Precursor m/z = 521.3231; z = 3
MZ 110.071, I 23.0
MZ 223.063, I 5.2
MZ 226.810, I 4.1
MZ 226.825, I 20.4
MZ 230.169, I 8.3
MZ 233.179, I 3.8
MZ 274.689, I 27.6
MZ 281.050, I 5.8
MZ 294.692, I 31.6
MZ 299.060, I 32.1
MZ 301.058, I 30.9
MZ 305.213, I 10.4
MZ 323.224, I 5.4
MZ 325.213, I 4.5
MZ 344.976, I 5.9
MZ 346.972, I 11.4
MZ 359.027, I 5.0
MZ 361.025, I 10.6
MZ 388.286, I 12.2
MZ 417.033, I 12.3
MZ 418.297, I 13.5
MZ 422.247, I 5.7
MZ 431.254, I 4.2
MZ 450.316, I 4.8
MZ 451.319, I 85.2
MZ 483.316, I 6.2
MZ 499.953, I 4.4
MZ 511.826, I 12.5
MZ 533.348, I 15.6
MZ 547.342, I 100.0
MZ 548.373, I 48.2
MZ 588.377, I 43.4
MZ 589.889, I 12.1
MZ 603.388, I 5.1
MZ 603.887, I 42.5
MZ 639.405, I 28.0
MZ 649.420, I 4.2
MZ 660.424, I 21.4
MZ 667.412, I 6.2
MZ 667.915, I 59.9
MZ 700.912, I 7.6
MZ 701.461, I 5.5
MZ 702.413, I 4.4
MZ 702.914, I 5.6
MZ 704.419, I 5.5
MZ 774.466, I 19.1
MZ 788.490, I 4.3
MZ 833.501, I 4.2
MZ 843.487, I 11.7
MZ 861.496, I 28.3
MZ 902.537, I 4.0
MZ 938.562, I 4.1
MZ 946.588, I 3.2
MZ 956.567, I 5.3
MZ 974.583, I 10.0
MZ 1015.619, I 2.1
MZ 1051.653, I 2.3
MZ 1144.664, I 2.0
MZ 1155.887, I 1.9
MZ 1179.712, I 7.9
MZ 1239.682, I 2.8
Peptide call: [TMTpro]-LELNSLHK[TMTpro] (confidence 99%)
Calculated mass: 1560.9485 Da
Explained intensity: 46%
Backbone bonds with an ion: 7 of 7
Species: Bdellovibrio bacteriovorus
Residues the ladder does not order: none
Fragment ions: 110.071 [Imm-H] | 294.692 [y2++] | 305.213 [whole tag] | 418.297 [b1] | 451.319 [y1] | 547.342 [b2] | 588.377 [y2] | 660.424 [b3] | 701.461 [y3] | 774.466 [b4] | 788.490 [y4] | 833.501 [a5] | 843.487 [b5-H2O] | 861.496 [b5] | 902.537 [y5] | 946.588 [a6] | 956.567 [b6-H2O] | 974.583 [b6] | 1015.619 [y6] | 1144.664 [y7]

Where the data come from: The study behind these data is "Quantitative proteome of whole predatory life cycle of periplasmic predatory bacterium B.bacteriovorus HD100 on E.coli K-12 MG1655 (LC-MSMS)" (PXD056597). organism=Bdellovibrio bacteriovorus HD100. The sample: strain: HD100 and K-12 MG1655; material: cell pellet; genotype: wild type; medium: Ca/HEPES buffer. Digestion: trypsin. Tandem mass spectra were obtained on Orbitrap Fusion Lumos.